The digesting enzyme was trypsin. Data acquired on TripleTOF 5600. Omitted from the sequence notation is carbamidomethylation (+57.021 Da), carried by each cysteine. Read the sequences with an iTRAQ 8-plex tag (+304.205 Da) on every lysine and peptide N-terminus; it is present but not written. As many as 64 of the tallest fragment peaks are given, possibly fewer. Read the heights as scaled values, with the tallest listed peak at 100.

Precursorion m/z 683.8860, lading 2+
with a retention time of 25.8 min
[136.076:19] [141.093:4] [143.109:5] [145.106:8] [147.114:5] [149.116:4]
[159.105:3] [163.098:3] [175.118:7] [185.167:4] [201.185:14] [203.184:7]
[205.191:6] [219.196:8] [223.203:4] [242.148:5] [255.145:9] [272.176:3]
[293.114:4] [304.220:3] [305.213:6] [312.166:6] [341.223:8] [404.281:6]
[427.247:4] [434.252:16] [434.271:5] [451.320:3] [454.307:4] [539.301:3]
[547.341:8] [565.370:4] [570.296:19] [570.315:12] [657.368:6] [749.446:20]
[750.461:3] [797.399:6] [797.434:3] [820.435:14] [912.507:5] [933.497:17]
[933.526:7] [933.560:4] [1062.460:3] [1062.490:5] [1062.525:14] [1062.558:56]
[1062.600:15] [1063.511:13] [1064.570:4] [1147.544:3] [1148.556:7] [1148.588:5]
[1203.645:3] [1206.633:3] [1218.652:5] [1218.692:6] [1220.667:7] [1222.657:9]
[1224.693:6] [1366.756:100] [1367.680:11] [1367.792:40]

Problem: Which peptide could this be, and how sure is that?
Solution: EIYTNLGPR
Estimated confidence: 0.99

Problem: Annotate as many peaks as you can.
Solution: 136.076 = immonium Y, 175.118 = y1, 255.145 = y2-NH3, 272.176 = y2, 305.213 = whole tag, 312.166 = y3-NH3, 434.252 = b1, 539.301 = y5-NH3, 547.341 = b2, 657.368 = y6, 820.435 = y7, 933.526 = y8

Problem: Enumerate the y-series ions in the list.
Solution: y1, y2, y6, y7 and y8.

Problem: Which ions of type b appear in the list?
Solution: b1 and b2.

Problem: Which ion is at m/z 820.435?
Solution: The peak at m/z 820.435 is y7: the last 7 residues (YTNLGPR), charge 1+.